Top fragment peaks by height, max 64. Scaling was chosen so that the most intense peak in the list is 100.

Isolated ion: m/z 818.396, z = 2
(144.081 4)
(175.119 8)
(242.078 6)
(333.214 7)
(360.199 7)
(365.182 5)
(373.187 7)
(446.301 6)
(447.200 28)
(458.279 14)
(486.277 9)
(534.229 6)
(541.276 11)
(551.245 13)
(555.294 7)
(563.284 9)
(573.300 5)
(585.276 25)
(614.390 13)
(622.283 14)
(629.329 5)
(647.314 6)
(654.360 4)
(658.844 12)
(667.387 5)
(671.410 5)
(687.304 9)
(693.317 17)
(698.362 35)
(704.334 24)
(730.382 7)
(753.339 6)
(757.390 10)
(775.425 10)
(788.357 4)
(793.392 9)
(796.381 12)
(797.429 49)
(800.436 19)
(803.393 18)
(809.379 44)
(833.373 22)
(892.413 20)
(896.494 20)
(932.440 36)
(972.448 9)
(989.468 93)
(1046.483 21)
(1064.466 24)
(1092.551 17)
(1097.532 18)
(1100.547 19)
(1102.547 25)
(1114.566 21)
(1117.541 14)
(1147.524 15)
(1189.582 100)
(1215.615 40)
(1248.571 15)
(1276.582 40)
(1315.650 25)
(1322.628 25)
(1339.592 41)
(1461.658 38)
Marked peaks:
  175.119 y1+ +R
  360.199 y3+ +AN
  833.373 y7+
  989.468 y9+ +GV
  1102.547 y10+ +I
  1189.582 y11+ +S
  447.200 b3+ +[Formyl]-RFD
  534.229 b4+ +S
  647.314 b5+ +I
  704.334 b6+ +G
  803.393 b7+ +V
  932.440 b8+ +E
  1046.483 b9+ +N
  1147.524 b10+ +T
  1276.582 b11+ +E
  1461.658 b13+ +AN
  972.448 y9-NH3+
  687.304 b6-NH3+
  809.379 p-H2O++
Best hit: [Formyl]-RFDSIGVENTEANR, moderate, 75%

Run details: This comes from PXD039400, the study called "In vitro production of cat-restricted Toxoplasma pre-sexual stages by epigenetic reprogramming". Organisms in this study: Homo sapiens and Toxoplasma gondii RH. Experimental condition: strain: RH AP2XII-1 mAID / AP2XI-2 mAID; material: infected human foreskin fibroblast cells; genotype: AP2XII-1 and AP2XI-2 conditional double knockdown (auxin-inducible degron); treatment: indole-3-acetic acid (AP2 depletion); time: 48 h; medium: DMEM with 10% fetal bovine serum. Protein digestion was performed with trypsin. The measurements were made on Q Exactive HF.